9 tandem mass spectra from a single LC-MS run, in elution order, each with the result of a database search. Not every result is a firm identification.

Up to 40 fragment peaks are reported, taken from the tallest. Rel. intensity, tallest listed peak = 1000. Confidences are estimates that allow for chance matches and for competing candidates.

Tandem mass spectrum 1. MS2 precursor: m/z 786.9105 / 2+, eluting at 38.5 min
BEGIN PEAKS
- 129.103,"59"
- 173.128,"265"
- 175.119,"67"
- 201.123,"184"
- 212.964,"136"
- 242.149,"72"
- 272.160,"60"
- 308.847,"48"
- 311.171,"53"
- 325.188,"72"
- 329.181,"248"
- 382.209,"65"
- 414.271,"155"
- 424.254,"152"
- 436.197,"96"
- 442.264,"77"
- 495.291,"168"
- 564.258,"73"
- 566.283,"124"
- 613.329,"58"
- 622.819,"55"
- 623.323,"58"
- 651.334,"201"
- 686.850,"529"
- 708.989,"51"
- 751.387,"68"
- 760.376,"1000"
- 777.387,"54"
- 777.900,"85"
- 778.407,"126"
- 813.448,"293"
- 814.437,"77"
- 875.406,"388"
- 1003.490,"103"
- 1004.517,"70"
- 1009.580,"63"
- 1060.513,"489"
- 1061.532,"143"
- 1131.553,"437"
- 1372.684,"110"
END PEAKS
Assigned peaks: y1 175.119, y3 436.197, y4 564.258, y6 760.376, y7 875.406, y8 1003.490, y9 1060.513, y10 1131.553, y10²⁺ 566.283, y11²⁺ 622.819, y12²⁺ 651.334, y13 1372.684, y13²⁺ 686.850, b2 201.123, b3 272.160, b4 329.181, b5 442.264, b9 813.448, b11 1009.580, b4-H2O 311.171, b5-H2O 424.254, b6-H2O 495.291, a2 173.128, a5 414.271, prec-H2O²⁺ 777.900, prec-NH3²⁺ 778.407, int AGL 242.149, int PVQ 325.188, y11²⁺ iso1 623.323
Potential peptides:
- TVAGLAGKDPVQC[Propionamide]SR (confidence 99%)
Termini: one end was not made by the enzyme

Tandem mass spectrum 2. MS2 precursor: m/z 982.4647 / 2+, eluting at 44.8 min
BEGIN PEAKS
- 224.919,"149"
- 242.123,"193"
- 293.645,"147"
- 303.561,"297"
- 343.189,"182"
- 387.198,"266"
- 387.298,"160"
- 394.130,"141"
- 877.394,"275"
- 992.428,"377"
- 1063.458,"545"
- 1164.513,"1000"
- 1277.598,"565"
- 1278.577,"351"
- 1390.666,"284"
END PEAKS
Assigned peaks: y3 387.198, y9 877.394, y10 992.428, y11 1063.458, y12 1164.513, y13 1277.598, y14 1390.666
Potential peptides:
- TADGTQLLTADSTGGSTPDR (confidence 90%)
Termini: one end was not made by the enzyme

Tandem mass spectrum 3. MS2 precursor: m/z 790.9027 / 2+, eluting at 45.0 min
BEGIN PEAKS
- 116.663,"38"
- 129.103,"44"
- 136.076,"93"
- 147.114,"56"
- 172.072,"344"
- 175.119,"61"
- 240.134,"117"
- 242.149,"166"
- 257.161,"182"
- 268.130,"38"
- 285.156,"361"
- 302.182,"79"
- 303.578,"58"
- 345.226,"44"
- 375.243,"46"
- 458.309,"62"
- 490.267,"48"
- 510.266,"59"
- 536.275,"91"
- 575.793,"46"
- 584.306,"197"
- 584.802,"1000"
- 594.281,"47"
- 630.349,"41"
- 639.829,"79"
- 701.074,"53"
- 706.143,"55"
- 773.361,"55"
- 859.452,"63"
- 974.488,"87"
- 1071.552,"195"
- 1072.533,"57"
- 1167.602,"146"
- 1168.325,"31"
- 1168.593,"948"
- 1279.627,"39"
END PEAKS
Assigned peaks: y1 175.119, y3 345.226, y4 458.309, y6 630.349, y9 974.488, y10 1071.552, y10²⁺ 536.275, y11 1168.593, y11²⁺ 584.802, b2 172.072, b3 285.156, b5 510.266, y11-H2O²⁺ 575.793, y12-NH3 1279.627, y12-H2O²⁺ 639.829, b3-NH3 268.130, a3 257.161, int IQ 242.149
Potential peptides:
- GNIQPPNTEGN[Deamidated]IGIR (confidence 70%)
- GNIQPPN[Deamidated]TEGNIGIR (confidence 30%)
These differ only in where the modification sits.

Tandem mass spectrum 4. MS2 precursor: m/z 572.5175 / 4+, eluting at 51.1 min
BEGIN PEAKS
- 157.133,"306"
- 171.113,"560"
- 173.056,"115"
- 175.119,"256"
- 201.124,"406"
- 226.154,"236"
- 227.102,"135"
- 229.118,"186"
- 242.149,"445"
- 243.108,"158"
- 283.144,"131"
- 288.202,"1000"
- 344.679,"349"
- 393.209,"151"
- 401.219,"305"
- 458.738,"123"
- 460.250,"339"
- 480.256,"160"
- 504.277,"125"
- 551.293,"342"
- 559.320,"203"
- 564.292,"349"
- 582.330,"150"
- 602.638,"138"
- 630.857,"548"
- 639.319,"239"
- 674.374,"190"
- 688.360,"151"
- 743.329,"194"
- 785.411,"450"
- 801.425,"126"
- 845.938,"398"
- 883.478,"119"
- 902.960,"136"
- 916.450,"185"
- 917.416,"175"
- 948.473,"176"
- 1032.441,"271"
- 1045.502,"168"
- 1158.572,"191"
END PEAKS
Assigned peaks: y1 175.119, y2 288.202, y4 460.250, y5 559.320, y6 688.360, y6²⁺ 344.679, y7 785.411, y7²⁺ 393.209, y8 948.473, b2 173.056
Potential peptides:
- GDYFYHSENPKYPEVGDLR at M+1 (confidence 90%)

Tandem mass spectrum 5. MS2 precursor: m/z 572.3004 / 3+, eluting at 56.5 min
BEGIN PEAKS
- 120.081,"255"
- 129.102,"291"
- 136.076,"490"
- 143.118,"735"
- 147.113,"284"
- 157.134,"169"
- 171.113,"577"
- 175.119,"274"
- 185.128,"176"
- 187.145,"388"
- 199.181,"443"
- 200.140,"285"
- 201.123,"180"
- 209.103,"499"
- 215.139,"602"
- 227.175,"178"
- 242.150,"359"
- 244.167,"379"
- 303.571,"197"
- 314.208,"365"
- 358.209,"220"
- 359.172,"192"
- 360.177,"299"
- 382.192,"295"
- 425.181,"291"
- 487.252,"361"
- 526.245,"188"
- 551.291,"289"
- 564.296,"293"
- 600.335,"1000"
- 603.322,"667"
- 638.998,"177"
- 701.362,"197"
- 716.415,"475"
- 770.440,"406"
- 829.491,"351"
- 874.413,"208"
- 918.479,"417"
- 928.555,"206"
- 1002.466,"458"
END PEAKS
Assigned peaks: y1 147.113, y2 244.167, y3 358.209, y4 487.252, y5 600.335, y7 770.440, b3 382.192, b7 874.413, b9 1002.466, y1-H2O 129.102, b5-H2O 564.296, int AGI 242.150, imm(Y) 136.076
Potential peptides:
- LMHISYEAGILENPK (confidence 99%)
Termini: one end was not made by the enzyme

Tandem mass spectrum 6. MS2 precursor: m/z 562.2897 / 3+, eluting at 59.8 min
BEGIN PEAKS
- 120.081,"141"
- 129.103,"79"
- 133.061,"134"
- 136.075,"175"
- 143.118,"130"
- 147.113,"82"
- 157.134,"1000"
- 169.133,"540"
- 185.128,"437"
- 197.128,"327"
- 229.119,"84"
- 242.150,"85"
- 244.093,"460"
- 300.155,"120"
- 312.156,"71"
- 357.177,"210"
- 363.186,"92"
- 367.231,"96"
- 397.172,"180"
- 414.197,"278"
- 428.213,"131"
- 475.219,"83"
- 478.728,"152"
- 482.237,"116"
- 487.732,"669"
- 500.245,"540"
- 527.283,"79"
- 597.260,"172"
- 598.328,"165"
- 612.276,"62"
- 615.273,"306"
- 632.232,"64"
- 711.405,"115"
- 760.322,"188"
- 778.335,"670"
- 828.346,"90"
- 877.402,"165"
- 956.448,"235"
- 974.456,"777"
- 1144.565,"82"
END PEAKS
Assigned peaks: y1 147.113, y3 363.186, y4 500.245, y5 615.273, y6 778.335, y7 877.402, y8 974.456, y8²⁺ 487.732, y10 1144.565, b2 185.128, b3 300.155, b4 428.213, b7 711.405, y1-H2O 129.103, y4-H2O 482.237, y5-H2O 597.260, y6-H2O 760.322, y8-H2O 956.448, y8-H2O²⁺ 478.728, a2 157.134, int PV-CO 169.133, int PV 197.128, int LD 229.119, int QL 242.150, int DQ 244.093, int LDQ 357.177, int GIPV 367.231, int DQLG 414.197, int PVYN[Deamidated] 475.219, int PVYN[Deamidated]H 612.276, imm(Y) 136.075
Potential peptides:
- ALDQLGIPVYN[Deamidated]HTDK (confidence 99%)

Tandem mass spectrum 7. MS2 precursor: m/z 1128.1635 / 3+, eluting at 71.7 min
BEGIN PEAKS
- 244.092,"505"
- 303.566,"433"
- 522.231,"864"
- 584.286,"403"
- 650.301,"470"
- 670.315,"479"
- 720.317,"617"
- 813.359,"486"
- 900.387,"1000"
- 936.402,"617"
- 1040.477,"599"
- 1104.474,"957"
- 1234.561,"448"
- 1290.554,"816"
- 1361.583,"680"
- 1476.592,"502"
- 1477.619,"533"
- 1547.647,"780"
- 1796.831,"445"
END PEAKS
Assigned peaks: y4 522.231, y5 650.301, y6 813.359, y7 900.387, y9 1104.474, y11 1290.554, y12 1361.583, y13 1476.592, y14 1547.647, b6 720.317, b8 936.402, y9-CH4SO 1040.477, int DQ 244.092, int PNC[Propionamide]VV 584.286
Potential peptides:
- SEFDQIDTSNPNC[Propionamide]VVIADAGEGFSYQNM[Oxidation]NK at M+2 (confidence 85%)

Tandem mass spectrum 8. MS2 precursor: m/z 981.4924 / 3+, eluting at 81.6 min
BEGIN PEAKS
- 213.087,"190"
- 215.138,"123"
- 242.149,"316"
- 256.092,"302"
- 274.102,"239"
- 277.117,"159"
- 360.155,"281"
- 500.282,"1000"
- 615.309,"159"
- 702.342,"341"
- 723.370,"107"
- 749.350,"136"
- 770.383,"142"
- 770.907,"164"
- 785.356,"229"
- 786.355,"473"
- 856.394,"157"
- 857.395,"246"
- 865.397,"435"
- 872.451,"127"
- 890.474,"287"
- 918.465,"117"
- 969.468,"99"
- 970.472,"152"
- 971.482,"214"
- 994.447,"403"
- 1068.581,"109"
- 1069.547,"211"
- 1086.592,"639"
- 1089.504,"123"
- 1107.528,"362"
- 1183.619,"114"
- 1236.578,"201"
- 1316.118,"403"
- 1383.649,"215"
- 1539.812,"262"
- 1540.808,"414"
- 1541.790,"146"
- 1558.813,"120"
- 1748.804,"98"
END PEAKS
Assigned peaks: y5 500.282, y6 615.309, y7 702.342, y8 865.397, y9 994.447, y10 1107.528, y11 1236.578, y12 1383.649, b2 215.138, b9 890.474, b11 1086.592, b14²⁺ 723.370, b15 1558.813, y10-H2O 1089.504, y17-NH3²⁺ 969.468, b9-H2O 872.451, b11-H2O 1068.581, b15-H2O 1540.808, b15-H2O²⁺ 770.907, int PD 213.087, int FE 277.117, int PDF 360.155, int PDFLFE 749.350
Potential peptides:
- LTGTPHSPVPVPDFLFEIEYSDPANAK at M+1 (confidence 90%)

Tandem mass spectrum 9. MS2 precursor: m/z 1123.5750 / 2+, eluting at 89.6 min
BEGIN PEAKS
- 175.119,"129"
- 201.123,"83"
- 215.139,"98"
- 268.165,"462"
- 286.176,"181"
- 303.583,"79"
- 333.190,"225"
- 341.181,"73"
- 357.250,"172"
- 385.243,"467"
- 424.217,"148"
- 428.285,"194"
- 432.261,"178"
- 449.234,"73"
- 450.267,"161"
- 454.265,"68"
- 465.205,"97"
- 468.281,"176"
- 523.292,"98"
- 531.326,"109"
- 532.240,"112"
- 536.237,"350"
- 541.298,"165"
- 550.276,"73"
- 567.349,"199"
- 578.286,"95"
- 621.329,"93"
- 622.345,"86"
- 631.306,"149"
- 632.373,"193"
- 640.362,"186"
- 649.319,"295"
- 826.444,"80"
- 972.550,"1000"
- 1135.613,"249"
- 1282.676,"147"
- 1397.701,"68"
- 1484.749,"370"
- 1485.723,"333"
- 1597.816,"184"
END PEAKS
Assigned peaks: y2 333.190, y3 432.261, y4 531.326, y5 632.373, y9 972.550, y10 1135.613, y11 1282.676, y12 1397.701, y13 1484.749, y14 1597.816, b3 286.176, b4 385.243, b5 536.237, b6 649.319, b3-H2O 268.165, b6-H2O 631.306, a4 357.250, a6 621.329, int IS 201.123, int TL 215.139, int PGSV 341.181, int PGSVTV 541.298
Potential peptides:
- ATLVC[Trioxidation]LISDFYPGSVTVVWK (confidence 90%)

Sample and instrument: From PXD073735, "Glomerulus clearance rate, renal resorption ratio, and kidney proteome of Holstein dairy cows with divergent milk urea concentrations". Organism of origin: Bos taurus. Recorded for this sample: strain: German Holstein; material: kidney cortex and medulla; medium: total mixed ration, 15% crude protein. enzyme=trypsin. Which instrument? Q Exactive HF.